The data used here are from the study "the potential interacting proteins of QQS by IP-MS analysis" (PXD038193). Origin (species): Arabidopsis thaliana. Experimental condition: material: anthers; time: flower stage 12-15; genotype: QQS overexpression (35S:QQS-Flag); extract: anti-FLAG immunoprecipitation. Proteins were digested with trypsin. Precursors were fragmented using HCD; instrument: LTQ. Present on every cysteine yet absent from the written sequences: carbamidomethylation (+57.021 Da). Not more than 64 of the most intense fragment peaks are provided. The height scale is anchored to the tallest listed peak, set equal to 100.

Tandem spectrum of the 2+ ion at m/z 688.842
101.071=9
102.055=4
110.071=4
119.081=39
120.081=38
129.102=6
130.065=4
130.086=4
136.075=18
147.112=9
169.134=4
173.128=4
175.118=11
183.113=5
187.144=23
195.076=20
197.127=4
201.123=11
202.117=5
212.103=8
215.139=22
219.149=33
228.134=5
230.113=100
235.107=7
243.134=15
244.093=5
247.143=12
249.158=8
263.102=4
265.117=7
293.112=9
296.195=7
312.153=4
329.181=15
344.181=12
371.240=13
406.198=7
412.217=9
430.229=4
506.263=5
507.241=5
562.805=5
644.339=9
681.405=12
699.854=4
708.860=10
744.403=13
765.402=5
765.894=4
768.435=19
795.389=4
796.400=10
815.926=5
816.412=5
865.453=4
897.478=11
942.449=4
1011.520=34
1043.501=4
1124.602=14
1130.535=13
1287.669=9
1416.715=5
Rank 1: VFSTFNEELYK (0.99)
Monoisotopic mass: 1375.6660 Da
Explained intensity: 20%
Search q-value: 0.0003
Neutral mass: 1375.669 Da
Ion assignments: immonium E = 102.055, immonium F = 120.081, y1-H2O = 129.102, y1-NH3 = 130.086, immonium Y = 136.075, y1 = 147.112, a2 = 219.149, b2 = 247.143, y6 = 795.389, y7 = 942.449, y8 = 1043.501, y9 = 1130.535